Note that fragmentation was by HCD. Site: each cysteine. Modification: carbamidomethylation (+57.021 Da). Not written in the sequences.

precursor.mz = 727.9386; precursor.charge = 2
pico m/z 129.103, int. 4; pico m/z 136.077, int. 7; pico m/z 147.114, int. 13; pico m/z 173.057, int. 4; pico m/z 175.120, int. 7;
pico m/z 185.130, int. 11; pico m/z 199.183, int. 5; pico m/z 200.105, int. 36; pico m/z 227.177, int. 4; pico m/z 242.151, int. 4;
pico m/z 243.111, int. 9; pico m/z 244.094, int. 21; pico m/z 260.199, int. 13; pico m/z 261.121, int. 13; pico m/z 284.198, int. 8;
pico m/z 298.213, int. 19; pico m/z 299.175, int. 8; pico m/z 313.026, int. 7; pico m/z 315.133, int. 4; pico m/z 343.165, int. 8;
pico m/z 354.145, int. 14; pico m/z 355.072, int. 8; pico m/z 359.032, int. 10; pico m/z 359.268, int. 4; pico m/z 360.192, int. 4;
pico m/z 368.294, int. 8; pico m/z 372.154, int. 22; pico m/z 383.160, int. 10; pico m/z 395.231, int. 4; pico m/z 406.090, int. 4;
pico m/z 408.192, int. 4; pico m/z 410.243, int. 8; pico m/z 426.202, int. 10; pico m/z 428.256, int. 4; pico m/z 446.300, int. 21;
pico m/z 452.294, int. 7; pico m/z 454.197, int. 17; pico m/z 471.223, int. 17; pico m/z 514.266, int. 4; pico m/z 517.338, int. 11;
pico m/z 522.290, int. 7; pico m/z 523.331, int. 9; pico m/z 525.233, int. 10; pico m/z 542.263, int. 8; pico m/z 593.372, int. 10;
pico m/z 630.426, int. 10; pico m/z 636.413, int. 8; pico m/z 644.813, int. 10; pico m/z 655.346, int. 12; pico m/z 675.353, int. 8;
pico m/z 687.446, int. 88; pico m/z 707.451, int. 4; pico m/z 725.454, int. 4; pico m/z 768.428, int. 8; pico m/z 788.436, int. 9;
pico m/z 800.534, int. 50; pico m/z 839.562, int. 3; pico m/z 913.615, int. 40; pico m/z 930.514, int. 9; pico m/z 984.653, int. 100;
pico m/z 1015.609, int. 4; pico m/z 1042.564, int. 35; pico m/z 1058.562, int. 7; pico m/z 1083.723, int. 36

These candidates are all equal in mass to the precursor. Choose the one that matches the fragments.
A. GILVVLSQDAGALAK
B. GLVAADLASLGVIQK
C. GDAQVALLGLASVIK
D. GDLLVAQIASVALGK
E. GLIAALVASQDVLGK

Which one? C, GDAQVALLGLASVIK. Count the b and y ions that match: 2 for A, 1 for B, 18 for C, 2 for D and 2 for E.

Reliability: 0.99
Annotation:
* 984.65 = y10
* 687.45 = y7
* 800.53 = y8
* 913.62 = y9
* 200.11 = internal AQ
* 1083.72 = y11
* 372.15 = b4
* 244.09 = b3
* 446.30 = y4
* 298.21 = internal ALL
* 471.22 = b5
* 454.20 = b5-NH3
* 354.15 = b4-H2O
* 260.20 = y2
* 147.11 = y1
* 655.35 = b7
* 185.13 = internal AL
* 517.34 = y5
* 630.43 = y6
* 525.23 = b6-NH3
* 768.43 = b8
* 542.26 = b6
* 299.18 = internal AQV
* 284.20 = internal VAL
* 199.18 = internal LL-CO
* 315.13 = internal DAQ
* 129.10 = y1-H2O
* 242.15 = internal GLA
* 359.27 = y3
* 173.06 = b2
* 227.18 = internal LL
* 514.27 = a6